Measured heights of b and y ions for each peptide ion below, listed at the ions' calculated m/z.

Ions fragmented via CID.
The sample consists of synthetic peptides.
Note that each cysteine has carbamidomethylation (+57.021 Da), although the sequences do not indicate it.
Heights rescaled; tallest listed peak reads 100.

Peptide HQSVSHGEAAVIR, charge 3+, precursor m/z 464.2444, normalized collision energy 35
175.119 / 10 = y1
177.082 / 1 = b3++
229.658 / 1 = y4++
265.176 / 1 = y5++
266.125 / 24 = b2
270.132 / 1 = b5++
288.203 / 7 = y2
329.698 / 27 = y6++
338.662 / 45 = b6++
353.157 / 6 = b3
358.208 / 4 = y7++
367.172 / 31 = b7++
387.271 / 13 = y3
426.738 / 19 = y8++
431.694 / 45 = b8++
458.309 / 89 = y4
467.212 / 2 = b9++
470.254 / 9 = y9++
502.731 / 28 = b10++
519.788 / 7 = y10++
529.346 / 58 = y5
539.257 / 28 = b5
552.265 / 17 = b11++
563.304 / 74 = y11++
608.807 / 4 = b12++
627.333 / 41 = y12++
658.388 / 28 = y6
676.316 / 3 = b6
715.410 / 100 = y7
733.338 / 1 = b7
852.469 / 3 = y8
933.417 / 1 = b9
939.501 / 3 = y9
1004.454 / 1 = b10
1038.569 / 1 = y10

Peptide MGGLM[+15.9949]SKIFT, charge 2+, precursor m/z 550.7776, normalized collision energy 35
189.069 / 1 = b2
246.091 / 5 = b3
267.134 / 36 = y2
298.176 / 1 = y5++
359.175 / 5 = b4
361.172 / 1 = b7++
371.694 / 1 = y6++
380.218 / 4 = y3
417.714 / 15 = b8++
428.236 / 2 = y7++
456.747 / 3 = y8++
485.257 / 3 = y9++
491.248 / 92 = b9++
506.210 / 15 = b5
508.313 / 4 = y4
593.242 / 3 = b6
595.345 / 11 = y5
721.337 / 13 = b7
742.380 / 14 = y6
834.421 / 100 = b8
855.464 / 1 = y7
912.486 / 3 = y8
969.507 / 4 = y9
981.490 / 37 = b9

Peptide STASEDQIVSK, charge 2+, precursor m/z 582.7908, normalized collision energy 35
189.087 / 17 = b2
234.145 / 61 = y2
260.124 / 6 = b3
333.213 / 45 = y3
345.195 / 1 = y6++
347.156 / 10 = b4
409.716 / 2 = y7++
446.297 / 23 = y4
453.232 / 5 = y8++
476.199 / 10 = b5
488.751 / 74 = y9++
539.275 / 11 = y10++
591.226 / 4 = b6
689.383 / 66 = y6
719.284 / 7 = b7
818.425 / 48 = y7
832.368 / 23 = b8
905.457 / 90 = y8
931.437 / 49 = b9
976.495 / 100 = y9
1018.469 / 10 = b10
1077.542 / 1 = y10

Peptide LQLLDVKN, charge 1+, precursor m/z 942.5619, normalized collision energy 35
355.234 / 16 = b3
360.224 / 15 = y3
468.318 / 9 = b4
475.251 / 18 = y4
583.345 / 40 = b5
588.335 / 11 = y5
682.413 / 99 = b6
701.419 / 24 = y6
810.508 / 100 = b7
829.478 / 3 = y7

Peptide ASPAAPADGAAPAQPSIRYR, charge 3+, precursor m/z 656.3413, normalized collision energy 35
256.129 / 1 = b3
327.166 / 3 = b4
338.182 / 1 = y2
347.703 / 1 = y5++
396.230 / 1 = y6++
398.203 / 20 = b5
495.256 / 1 = b6
544.304 / 1 = y9++
566.293 / 1 = b7
579.823 / 1 = y10++
607.367 / 1 = y4
615.341 / 1 = y11++
643.852 / 4 = y12++
681.320 / 1 = b8
701.365 / 2 = y13++
736.884 / 1 = y14++
785.410 / 100 = y15++
791.452 / 1 = y6
809.379 / 1 = b10
820.929 / 20 = y16++
856.447 / 8 = y17++
880.416 / 1 = b11
896.952 / 1 = b19++
904.974 / 21 = y18++
948.490 / 1 = y19++
990.548 / 1 = y8
1158.638 / 1 = y10
1286.696 / 1 = y12

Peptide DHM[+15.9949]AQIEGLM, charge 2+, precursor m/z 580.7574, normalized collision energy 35
253.093 / 1 = b2
263.142 / 5 = y2
300.116 / 3 = b5++
320.164 / 6 = y3
356.658 / 1 = b6++
400.129 / 1 = b3
421.179 / 2 = b7++
449.206 / 33 = y4
449.690 / 33 = b8++
471.166 / 3 = b4
506.232 / 100 = b9++
523.244 / 28 = y9++
562.291 / 27 = y5
599.224 / 14 = b5
690.349 / 4 = y6
712.308 / 29 = b6
761.386 / 2 = y7
841.351 / 26 = b7
898.372 / 25 = b8
908.422 / 2 = y8
1011.456 / 34 = b9
1045.480 / 1 = y9

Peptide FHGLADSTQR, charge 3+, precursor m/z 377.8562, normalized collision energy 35
143.071 / 5 = b2++
152.092 / 5 = y2++
175.119 / 10 = y1
202.616 / 13 = y3++
228.124 / 6 = b4++
246.132 / 32 = y4++
263.642 / 6 = b5++
285.135 / 33 = b2
303.178 / 100 = y2
321.156 / 44 = b6++
339.164 / 5 = y6++
342.156 / 6 = b3
364.672 / 37 = b7++
404.225 / 28 = y3
415.196 / 31 = b8++
424.217 / 1 = y8++
455.240 / 7 = b4
479.225 / 18 = b9++
491.257 / 22 = y4
526.277 / 29 = b5
606.284 / 4 = y5
641.304 / 14 = b6
677.321 / 1 = y6
728.336 / 3 = b7
829.384 / 1 = b8

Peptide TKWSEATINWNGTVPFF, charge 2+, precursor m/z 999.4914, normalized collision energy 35
313.155 / 3 = y2
410.207 / 46 = y3
416.229 / 1 = b3
459.240 / 1 = b8++
503.261 / 2 = b4
509.276 / 7 = y4
516.261 / 1 = b9++
609.301 / 2 = b10++
610.324 / 2 = y5
632.304 / 4 = b5
666.323 / 4 = b11++
667.345 / 2 = y6
703.341 / 6 = b6
745.357 / 3 = b13++
781.388 / 9 = y7
804.389 / 10 = b7
843.418 / 8 = b15++
916.952 / 8 = b16++
917.473 / 36 = b8
967.467 / 15 = y8
1031.516 / 7 = b9
1081.510 / 16 = y9
1194.594 / 4 = y10
1217.595 / 9 = b10
1295.642 / 4 = y11
1331.638 / 6 = b11
1366.679 / 3 = y12
1388.659 / 1 = b12
1489.707 / 6 = b13
1495.722 / 3 = y13
1582.754 / 4 = y14
1588.775 / 100 = b14
1685.828 / 1 = b15
1768.833 / 2 = y15
1832.897 / 1 = b16

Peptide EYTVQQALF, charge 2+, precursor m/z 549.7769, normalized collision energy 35
166.086 / 32 = y1
279.170 / 14 = y2
293.113 / 1 = b2
350.207 / 9 = y3
394.161 / 3 = b3
478.266 / 22 = y4
493.229 / 9 = b4
606.325 / 15 = y5
621.288 / 13 = b5
705.393 / 3 = y6
749.346 / 15 = b6
806.441 / 2 = y7
820.384 / 42 = b7
933.468 / 100 = b8
969.504 / 1 = y8

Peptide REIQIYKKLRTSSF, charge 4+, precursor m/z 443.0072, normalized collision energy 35
166.086 / 49 = y1
200.121 / 1 = b3++
253.118 / 5 = y2
264.150 / 8 = b4++
280.164 / 1 = y7+++
286.151 / 13 = b2
299.153 / 1 = y5++
311.184 / 1 = b7+++
320.692 / 2 = b5++
322.863 / 1 = y8+++
340.150 / 1 = y3
353.882 / 1 = b8+++
377.217 / 8 = y9+++
391.577 / 2 = b9+++
399.235 / 32 = b3
402.224 / 4 = b6++
414.912 / 10 = y10+++
419.743 / 5 = y7++
443.610 / 1 = b10+++
457.598 / 2 = y11+++
466.272 / 2 = b7++
477.293 / 5 = b11+++
483.790 / 12 = y8++
495.293 / 9 = y12+++
506.303 / 25 = b12+++
527.294 / 31 = b4
535.314 / 4 = b13+++
538.307 / 1 = y13+++
565.322 / 83 = y9++
586.861 / 2 = b9++
597.299 / 2 = y5
621.864 / 100 = y10++
640.378 / 13 = b5
664.912 / 1 = b10++
685.893 / 10 = y11++
710.383 / 5 = y6
715.436 / 6 = b11++
742.435 / 1 = y12++
758.952 / 1 = b12++
802.468 / 2 = b13++
803.441 / 6 = b6
806.956 / 1 = y13++
838.478 / 4 = y7
931.536 / 2 = b7
966.573 / 1 = y8

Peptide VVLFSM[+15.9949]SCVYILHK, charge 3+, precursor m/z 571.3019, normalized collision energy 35
199.132 / 56 = y3++
199.144 / 56 = b2
255.674 / 1 = y4++
284.172 / 2 = y2
312.228 / 25 = b3
337.205 / 2 = y5++
386.739 / 1 = y6++
397.256 / 10 = y3
459.297 / 10 = b4
466.755 / 10 = y7++
510.271 / 12 = y8++
510.340 / 12 = y4
546.329 / 6 = b5
583.788 / 13 = y9++
627.305 / 100 = y10++
673.403 / 6 = y5
693.364 / 3 = b6
772.472 / 3 = y6
780.396 / 3 = b7
932.502 / 2 = y7
940.427 / 1 = b8
1019.534 / 1 = y8
1039.495 / 1 = b9
1166.570 / 1 = y9
1202.558 / 1 = b10
1253.602 / 1 = y10

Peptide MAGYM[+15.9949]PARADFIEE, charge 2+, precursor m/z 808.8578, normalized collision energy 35
260.106 / 2 = b3
277.103 / 8 = y2
390.187 / 9 = y3
423.170 / 4 = b4
440.214 / 1 = y7++
483.220 / 1 = b9++
524.259 / 1 = y9++
537.255 / 6 = y4
540.734 / 1 = b10++
570.205 / 17 = b5
597.777 / 2 = y10++
614.268 / 20 = b11++
652.282 / 3 = y5
667.258 / 1 = b6
670.810 / 24 = b12++
679.308 / 5 = y11++
707.819 / 12 = y12++
723.320 / 6 = y6
735.331 / 100 = b13++
738.295 / 8 = b7
743.338 / 5 = y13++
879.421 / 13 = y7
894.396 / 11 = b8
950.458 / 1 = y8
965.433 / 9 = b9
1047.510 / 63 = y9
1080.460 / 15 = b10
1194.546 / 14 = y10
1227.529 / 30 = b11
1340.613 / 66 = b12
1357.609 / 1 = y11
1414.631 / 4 = y12
1469.655 / 2 = b13
1485.668 / 1 = y13

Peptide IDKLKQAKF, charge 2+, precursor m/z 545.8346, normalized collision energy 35
166.086 / 1 = y1
229.118 / 2 = b2
235.652 / 1 = b4++
247.142 / 1 = y4++
294.181 / 4 = y2
299.700 / 1 = b5++
311.190 / 2 = y5++
357.213 / 5 = b3
365.218 / 3 = y3
367.732 / 1 = y6++
399.248 / 1 = b7++
431.779 / 55 = y7++
463.295 / 100 = b8++
470.297 / 14 = b4
489.293 / 16 = y8++
493.277 / 5 = y4
598.392 / 3 = b5
621.372 / 15 = y5
726.451 / 7 = b6
734.456 / 15 = y6
797.488 / 13 = b7
862.551 / 4 = y7
925.583 / 3 = b8
977.578 / 1 = y8